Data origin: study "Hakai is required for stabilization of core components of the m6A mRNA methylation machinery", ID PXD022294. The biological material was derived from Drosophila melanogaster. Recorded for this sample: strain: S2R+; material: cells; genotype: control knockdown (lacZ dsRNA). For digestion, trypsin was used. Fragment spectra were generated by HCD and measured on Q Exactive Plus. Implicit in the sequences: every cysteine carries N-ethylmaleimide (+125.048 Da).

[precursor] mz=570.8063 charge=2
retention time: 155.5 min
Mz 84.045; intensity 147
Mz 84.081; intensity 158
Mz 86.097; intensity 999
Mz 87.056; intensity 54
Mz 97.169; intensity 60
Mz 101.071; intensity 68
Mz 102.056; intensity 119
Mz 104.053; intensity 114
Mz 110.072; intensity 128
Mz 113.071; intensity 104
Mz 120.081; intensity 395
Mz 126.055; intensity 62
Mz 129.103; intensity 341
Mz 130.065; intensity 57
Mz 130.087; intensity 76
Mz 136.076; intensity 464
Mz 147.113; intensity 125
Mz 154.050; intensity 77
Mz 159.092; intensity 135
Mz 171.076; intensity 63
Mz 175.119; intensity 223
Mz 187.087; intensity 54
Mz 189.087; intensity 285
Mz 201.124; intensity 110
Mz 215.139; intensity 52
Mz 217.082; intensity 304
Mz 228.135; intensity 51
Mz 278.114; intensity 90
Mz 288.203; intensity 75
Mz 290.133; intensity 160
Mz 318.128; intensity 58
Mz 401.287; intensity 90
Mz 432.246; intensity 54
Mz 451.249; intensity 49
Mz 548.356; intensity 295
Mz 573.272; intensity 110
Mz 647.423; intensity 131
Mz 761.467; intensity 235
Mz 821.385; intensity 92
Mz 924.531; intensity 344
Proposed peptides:
  SEYNVFLLR - 99%
Modifications: none
Calculated mass: 1139.5975 Da
Bond coverage: 7 of 8
Taxon: Drosophila melanogaster
Measured neutral mass: 1139.598 Da
Residues whose order the peaks leave open: S1-E2
Ion assignments:
immonium E-H2O 84.045
immonium L/I 86.097
immonium N 87.056
immonium E 102.056
immonium F 120.081
immonium Y 136.076
y1 175.119
a2 189.087
b2 217.082
int YN 278.114
y2 288.203
y3 401.287
y4 548.356
y5 647.423
y6 761.467
y7 924.531